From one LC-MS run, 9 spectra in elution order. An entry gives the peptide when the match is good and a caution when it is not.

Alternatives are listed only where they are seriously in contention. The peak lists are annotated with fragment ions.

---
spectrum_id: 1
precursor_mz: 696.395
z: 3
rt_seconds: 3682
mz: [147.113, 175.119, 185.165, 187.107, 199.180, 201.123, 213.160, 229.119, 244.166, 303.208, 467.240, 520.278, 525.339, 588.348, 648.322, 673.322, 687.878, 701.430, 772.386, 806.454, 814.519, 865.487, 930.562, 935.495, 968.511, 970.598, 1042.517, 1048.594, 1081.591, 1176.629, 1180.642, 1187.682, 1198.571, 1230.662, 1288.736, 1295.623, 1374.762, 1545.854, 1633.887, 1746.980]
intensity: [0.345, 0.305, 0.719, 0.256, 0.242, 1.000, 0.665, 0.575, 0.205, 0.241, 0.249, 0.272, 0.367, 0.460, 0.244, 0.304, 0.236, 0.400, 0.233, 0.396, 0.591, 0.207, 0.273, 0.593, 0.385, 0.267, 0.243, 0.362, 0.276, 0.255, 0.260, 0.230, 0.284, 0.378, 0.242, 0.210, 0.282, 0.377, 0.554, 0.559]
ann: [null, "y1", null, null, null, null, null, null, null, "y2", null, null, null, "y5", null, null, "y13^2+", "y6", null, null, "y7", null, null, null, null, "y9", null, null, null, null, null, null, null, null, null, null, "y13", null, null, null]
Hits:
  LGSTAIGISTSEGVILGVEKR - 0.90
Protein's organism: Candida albicans

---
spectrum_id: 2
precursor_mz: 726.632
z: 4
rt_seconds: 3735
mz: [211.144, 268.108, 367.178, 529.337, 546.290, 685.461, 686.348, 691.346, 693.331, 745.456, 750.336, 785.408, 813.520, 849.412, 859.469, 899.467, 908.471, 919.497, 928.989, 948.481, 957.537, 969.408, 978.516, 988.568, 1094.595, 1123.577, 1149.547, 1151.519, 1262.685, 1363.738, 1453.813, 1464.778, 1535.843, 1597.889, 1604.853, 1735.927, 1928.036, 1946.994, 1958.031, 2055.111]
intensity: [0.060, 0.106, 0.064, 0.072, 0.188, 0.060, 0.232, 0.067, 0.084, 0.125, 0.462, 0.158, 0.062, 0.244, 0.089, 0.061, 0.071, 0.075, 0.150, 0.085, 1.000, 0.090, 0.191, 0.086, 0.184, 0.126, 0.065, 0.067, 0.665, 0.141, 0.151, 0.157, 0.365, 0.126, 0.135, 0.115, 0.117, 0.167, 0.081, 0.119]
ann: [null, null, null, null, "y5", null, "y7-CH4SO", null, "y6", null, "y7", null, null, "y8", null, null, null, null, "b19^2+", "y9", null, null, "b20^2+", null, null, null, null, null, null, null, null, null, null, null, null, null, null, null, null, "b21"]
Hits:
  GDWPLATKLPLVGGHEGAGVVVGM[Oxidation]GENVK - 0.60

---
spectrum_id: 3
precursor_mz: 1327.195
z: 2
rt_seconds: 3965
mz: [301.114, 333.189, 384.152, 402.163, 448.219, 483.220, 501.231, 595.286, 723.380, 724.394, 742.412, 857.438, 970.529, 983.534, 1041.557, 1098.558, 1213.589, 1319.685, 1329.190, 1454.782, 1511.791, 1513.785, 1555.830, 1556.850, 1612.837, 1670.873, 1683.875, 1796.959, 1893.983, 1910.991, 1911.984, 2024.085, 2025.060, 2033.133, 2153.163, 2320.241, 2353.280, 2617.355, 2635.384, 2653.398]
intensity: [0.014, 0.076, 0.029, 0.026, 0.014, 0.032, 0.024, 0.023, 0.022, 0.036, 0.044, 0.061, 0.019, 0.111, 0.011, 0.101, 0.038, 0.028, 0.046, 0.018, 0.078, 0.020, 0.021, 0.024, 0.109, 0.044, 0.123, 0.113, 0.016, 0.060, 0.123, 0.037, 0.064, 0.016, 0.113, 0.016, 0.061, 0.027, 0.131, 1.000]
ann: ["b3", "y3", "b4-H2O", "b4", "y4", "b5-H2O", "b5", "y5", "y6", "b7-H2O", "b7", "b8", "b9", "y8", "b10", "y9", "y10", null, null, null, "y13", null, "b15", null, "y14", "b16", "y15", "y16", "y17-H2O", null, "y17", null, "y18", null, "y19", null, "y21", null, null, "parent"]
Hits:
  ANDTVKIDLATGKIDDFIKFDTGR - 0.99

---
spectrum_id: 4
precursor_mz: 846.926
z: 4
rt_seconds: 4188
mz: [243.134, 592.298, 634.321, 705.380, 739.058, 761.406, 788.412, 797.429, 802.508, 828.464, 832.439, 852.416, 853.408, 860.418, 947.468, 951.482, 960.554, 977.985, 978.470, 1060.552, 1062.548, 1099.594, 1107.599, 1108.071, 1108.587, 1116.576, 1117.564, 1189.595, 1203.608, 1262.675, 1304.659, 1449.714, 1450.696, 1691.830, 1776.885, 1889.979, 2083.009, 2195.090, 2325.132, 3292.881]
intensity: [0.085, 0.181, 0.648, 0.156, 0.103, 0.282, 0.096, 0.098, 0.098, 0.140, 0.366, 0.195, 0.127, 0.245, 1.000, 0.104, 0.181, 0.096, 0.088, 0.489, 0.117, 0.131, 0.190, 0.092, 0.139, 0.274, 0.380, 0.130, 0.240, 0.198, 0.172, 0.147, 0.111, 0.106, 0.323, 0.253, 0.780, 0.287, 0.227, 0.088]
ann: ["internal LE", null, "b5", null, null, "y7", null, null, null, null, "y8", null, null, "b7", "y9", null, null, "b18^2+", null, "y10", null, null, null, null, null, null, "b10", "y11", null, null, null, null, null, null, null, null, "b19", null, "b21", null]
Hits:
  KDQYVPEVSALDLSHTNGQLEIDADTADLVK - 0.90
Protein's organism: Candida albicans

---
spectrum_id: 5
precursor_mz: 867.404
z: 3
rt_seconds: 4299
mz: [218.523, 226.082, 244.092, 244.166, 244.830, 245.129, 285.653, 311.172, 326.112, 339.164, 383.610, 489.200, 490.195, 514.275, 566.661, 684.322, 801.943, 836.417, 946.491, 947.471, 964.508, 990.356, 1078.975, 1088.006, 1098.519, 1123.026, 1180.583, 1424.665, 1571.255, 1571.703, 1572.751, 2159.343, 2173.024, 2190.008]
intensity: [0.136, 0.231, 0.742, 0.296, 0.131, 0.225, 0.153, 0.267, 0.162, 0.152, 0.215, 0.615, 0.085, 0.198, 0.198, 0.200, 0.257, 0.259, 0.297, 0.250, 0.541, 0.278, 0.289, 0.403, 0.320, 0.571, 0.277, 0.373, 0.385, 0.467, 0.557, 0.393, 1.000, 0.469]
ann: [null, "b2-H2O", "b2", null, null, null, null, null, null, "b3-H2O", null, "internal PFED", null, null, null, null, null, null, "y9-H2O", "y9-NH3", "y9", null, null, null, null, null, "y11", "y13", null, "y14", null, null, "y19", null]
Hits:
  ENIAPFEDIFDETDSSVTRTDAK - 0.90
Protein's organism: Candida albicans

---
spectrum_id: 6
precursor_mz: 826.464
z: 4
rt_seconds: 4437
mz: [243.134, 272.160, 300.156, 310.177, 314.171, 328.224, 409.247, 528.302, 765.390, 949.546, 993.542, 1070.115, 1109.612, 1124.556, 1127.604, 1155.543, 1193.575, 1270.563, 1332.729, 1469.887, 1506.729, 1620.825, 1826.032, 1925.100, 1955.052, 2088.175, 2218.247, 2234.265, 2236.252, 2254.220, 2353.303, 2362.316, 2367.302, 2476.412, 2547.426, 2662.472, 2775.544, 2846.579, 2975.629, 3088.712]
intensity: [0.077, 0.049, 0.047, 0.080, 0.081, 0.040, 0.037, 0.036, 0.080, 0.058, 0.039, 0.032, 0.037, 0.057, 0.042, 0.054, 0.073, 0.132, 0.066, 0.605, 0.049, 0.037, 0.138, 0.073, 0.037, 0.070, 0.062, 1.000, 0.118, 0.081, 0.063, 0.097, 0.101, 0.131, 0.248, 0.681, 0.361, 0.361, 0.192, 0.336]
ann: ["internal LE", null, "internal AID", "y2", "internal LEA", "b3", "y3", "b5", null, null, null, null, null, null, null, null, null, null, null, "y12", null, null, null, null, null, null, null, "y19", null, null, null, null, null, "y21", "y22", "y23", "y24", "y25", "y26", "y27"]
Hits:
  TLLEAIDAIEPPTRPTDKPLRLPLQDVYK - 0.90
Protein's organism: Candida albicans

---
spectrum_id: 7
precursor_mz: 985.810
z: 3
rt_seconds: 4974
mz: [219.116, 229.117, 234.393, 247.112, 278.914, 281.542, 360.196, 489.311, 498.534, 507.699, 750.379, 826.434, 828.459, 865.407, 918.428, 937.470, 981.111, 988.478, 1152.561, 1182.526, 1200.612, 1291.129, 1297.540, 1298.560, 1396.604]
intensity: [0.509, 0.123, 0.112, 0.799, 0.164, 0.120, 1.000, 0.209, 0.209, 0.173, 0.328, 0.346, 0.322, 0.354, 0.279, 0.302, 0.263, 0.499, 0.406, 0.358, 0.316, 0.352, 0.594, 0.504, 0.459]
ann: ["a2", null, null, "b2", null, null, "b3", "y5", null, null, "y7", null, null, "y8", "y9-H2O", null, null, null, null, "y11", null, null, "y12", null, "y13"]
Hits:
  M[Oxidation]VLVGDVTDKIC[Carbamidomethyl]VIVDDMADTC[Carbamidomethyl]GTLAK - 0.90
Protein's organism: Candida albicans

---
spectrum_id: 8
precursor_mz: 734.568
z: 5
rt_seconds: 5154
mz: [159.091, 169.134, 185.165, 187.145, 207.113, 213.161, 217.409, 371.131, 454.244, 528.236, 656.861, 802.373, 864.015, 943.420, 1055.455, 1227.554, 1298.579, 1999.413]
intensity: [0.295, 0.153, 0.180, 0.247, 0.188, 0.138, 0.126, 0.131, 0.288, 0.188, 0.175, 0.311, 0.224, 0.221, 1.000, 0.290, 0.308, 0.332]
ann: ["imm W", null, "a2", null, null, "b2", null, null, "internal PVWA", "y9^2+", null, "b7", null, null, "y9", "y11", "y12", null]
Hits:
  IVSDWSNIVVAYEPVWAIGTGLAATPEDAEETHK - 0.60

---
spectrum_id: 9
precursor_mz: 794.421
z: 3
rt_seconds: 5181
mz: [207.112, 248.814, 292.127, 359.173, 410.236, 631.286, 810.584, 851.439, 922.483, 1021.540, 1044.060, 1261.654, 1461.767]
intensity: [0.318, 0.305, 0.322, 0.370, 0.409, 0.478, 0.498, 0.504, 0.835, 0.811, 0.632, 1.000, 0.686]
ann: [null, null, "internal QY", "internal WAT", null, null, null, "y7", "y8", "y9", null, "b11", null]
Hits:
  AVQYLNEIKDSVVAAFQWATK - 0.60

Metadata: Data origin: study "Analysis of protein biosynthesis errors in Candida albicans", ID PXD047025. This sample is of Candida albicans origin. Sample conditions: strain: T0; genotype: wild type; material: cells; medium: YPD; time: exponential phase (OD 1.0-1.5). The peptides result from digestion with trypsin. Data acquired on Q Exactive.